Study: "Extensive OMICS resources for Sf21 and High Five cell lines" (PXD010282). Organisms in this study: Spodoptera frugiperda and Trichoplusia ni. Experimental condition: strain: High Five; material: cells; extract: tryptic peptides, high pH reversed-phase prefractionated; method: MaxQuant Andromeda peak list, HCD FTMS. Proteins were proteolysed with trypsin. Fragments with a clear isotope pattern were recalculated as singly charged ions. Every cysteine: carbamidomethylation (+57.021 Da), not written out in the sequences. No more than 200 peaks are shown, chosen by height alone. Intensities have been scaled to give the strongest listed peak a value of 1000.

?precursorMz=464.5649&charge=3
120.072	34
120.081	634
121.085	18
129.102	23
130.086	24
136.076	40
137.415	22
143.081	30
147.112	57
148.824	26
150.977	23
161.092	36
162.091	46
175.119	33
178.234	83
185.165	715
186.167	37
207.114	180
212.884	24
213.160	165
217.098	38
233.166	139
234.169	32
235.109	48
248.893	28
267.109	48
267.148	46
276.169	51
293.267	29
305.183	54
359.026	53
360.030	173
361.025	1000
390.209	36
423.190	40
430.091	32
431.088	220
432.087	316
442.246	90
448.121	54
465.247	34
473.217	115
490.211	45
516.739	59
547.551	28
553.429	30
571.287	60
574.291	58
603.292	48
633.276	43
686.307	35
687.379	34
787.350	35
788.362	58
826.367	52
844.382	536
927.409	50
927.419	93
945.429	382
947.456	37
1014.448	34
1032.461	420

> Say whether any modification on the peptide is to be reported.
The answer is no.

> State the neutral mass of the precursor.
The calculation (m/z − 1.00728) × 3 returns 1390.673 Da.

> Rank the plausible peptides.
VIFSTGTDEHGTK, confident, 99%

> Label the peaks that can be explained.
120.081 immonium F, 121.085 immonium F 13C, 129.102 y1-18, 130.086 y1-17, 147.112 y1, 185.165 a2, 186.167 a2 13C, 207.114 FS-28 internal, 213.160 b2, 217.098 FS-18 internal, 235.109 FS internal, 267.109 EH internal, 305.183 y3, 442.246 y4, 473.217 y9^2+, 516.739 y10^2+, 571.287 y5, 686.307 y6, 787.350 y7, 826.367 y8-18, 844.382 y8, 927.419 y9-18, 945.429 y9, 1014.448 y10-18, 1032.461 y10

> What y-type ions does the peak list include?
y1, y3, y4, y5, y6, y7, y8, y9 and y10.

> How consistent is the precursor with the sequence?
The m/z calculates to 464.5649, so the error is 0.0 ppm.